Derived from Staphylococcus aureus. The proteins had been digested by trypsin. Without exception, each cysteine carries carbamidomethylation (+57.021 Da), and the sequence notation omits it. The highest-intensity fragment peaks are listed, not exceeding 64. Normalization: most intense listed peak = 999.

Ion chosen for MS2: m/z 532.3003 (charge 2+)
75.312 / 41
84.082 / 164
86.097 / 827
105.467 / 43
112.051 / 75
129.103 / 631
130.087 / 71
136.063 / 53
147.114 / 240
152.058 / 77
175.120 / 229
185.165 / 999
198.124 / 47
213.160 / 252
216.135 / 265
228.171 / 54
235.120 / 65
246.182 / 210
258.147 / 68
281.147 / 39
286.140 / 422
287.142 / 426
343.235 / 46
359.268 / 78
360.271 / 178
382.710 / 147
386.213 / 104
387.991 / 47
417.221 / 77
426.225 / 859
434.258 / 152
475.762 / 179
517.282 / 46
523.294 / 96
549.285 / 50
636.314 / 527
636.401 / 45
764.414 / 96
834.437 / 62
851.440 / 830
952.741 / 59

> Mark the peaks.
| m/z | ion |
|---|---|
| 175.12 | y1 |
| 434.26 | y3 |
| 549.29 | y4 |
| 636.31 | y5 |
| 764.41 | y6 |
| 382.71 | y6²⁺ |
| 851.44 | y7 |
| 426.23 | y7²⁺ |
| 475.76 | y8²⁺ |
| 213.16 | b2 |
| 417.22 | y3-NH3 |
| 185.17 | a2 |
| 523.29 | parent-H2O²⁺ |
| 198.12 | int. SK-H2O |
| 216.14 | int. SK |
| 84.08 | imm K-NH3 |
| 86.10 | imm L/I |

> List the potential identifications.
LVSKSDMKR (confident)

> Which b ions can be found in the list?
b2.